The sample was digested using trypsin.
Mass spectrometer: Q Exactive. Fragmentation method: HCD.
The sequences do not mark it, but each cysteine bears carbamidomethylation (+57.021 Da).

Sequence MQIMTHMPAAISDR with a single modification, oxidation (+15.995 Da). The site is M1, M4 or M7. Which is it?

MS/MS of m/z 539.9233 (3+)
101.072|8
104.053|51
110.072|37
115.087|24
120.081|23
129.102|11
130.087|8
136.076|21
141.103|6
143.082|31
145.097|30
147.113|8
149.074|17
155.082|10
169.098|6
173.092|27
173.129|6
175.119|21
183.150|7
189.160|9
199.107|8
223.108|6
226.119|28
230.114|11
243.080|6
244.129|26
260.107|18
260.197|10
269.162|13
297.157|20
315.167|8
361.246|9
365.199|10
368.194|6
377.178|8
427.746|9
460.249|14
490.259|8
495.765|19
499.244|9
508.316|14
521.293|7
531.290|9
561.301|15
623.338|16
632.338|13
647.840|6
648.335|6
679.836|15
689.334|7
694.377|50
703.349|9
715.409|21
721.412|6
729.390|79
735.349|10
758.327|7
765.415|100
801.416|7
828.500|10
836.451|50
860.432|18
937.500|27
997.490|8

b2 at 260.107 and y12(2+) at 679.836: consistent with M4, not with M1. Take y9(2+) at 499.244, y8 at 860.432 and y9 at 997.490: this evidence fits M4 and not M7. MQIM[Oxidation]THMPAAISDR, with M4 as the site.

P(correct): 0.99
Explained peaks:
175.119: y1
377.178: y3
490.259: y4
561.301: y5
632.338: y6
729.390: y7
365.199: y7(2+)
860.432: y8
997.490: y9
499.244: y9(2+)
679.836: y12(2+)
260.107: b2
758.327: b6
735.349: y13-NH3(2+)
243.080: b2-NH3
101.072: immonium Q
104.053: immonium M
110.072: immonium H